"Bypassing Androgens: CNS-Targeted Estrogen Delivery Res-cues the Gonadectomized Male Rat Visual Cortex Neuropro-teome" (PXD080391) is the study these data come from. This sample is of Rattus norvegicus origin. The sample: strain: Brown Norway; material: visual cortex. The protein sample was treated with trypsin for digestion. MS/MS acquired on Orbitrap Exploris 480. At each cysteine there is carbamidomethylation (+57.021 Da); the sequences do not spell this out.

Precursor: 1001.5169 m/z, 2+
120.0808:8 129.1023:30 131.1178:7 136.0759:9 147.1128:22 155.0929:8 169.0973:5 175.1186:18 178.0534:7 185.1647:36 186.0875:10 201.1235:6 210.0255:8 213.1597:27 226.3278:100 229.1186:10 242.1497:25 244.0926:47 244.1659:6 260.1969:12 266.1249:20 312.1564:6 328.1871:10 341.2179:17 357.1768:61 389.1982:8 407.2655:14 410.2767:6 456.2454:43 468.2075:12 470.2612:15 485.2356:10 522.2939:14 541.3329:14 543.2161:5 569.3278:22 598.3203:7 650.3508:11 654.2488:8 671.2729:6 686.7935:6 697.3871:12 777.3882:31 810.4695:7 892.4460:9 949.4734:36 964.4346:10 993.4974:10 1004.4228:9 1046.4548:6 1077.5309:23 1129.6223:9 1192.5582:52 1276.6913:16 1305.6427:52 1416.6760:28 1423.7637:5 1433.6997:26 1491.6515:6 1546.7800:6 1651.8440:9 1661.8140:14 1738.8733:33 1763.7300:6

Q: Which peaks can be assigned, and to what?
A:
y1 +K	147.1128
y2 +I	260.1969
y3 +F	407.2655
y4 +D	522.2939
y5 +Q	650.3508
y7 +NQ	892.4460
y8 +G	949.4734
y9 +Q	1077.5309
y10 +D	1192.5582
y11 +L	1305.6427
y12 +Q	1433.6997
y13 +L	1546.7800
y14 +D	1661.8140
b2 +VL	213.1597
b3 +Q	341.2179
b4 +D	456.2454
b5 +L	569.3278
b6 +Q	697.3871
b7 +L	810.4695
y1-H2O	129.1023
y12-NH3	1416.6760
a2	185.1647
a5	541.3329
int. QG	186.0875
int. DL-CO	201.1235
int. DL	229.1186
int. LQ	242.1497
int. QD	244.0926
int. LQD	357.1768
int. LQDL	470.2612
int. QDLQ	485.2356
F immonium	120.0808

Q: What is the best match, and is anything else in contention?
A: VLQDLQLDQGNQQDFIK
Conf.: high, 99%
Alternatives: none
Likely interfering peptide: HQSGGNFFEPTLLSNVTR (2+, m/z 1002.50): y1 175.1186, b2 266.1249, b9 1004.4228, y10 1129.6223, y11 1276.6913, y12 1423.7637, y15 1651.8440, y16 1738.8733